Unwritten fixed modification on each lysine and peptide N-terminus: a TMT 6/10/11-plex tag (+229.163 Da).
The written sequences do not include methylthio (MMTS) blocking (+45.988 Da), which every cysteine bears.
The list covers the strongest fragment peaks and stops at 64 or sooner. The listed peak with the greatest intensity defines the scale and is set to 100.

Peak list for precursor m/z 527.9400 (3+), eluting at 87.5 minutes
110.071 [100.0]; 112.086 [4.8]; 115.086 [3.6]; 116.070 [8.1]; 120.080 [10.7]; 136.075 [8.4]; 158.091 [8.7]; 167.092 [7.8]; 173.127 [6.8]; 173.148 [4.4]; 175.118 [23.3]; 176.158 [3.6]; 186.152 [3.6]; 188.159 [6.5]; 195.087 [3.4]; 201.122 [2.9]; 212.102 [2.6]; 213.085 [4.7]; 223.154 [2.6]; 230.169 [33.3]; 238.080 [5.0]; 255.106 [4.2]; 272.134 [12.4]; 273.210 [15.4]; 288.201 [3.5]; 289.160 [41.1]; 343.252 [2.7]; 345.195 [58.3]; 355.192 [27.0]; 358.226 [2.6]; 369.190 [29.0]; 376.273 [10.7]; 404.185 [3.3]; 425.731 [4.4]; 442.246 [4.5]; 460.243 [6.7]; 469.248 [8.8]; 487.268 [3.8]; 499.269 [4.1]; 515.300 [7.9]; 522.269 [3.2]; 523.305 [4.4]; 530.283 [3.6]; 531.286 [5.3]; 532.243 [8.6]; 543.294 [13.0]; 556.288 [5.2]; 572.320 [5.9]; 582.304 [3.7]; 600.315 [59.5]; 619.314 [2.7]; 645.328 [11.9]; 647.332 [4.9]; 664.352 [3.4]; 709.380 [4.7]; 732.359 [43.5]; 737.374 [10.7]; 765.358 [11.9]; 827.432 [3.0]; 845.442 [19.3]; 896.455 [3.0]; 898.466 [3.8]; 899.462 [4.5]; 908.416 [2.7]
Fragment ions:
110.071  immonium H
112.086  immonium R-NH3
158.091  y1-NH3
167.092  int. GH-CO
173.127  int. LS-CO
175.118  y1
195.087  int. GH
201.122  int. LS
230.169  cleaved tag
272.134  y2-NH3
289.160  y2
345.195  b1
369.190  b5^2
404.185  y3
425.731  b6^2
442.246  b2
460.243  b7-H2O^2
469.248  b7^2
515.300  a3
522.269  parent-NH3^3
532.243  y4
543.294  b3
572.320  a4
582.304  b4-H2O
600.315  b4
619.314  y11^2
645.328  y5
647.332  b10^2
709.380  a5
732.359  y6
737.374  b5
827.432  y7-H2O
845.442  y7
Ranking: {"DPTGHLSLQDNR": "99%"}
Formula: C63[13C]4H109N20[15N]O23
Precursor error: -8.1 ppm
Intensity explained: 75%
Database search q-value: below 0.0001
Precursor neutral mass: 1580.798 Da
Residues the ladder does not order: none

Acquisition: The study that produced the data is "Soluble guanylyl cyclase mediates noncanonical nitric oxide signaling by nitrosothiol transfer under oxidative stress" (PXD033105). The study's record names Mus musculus and Rattus norvegicus. For digestion, trypsin was used. Spectra were acquired on Q Exactive HF.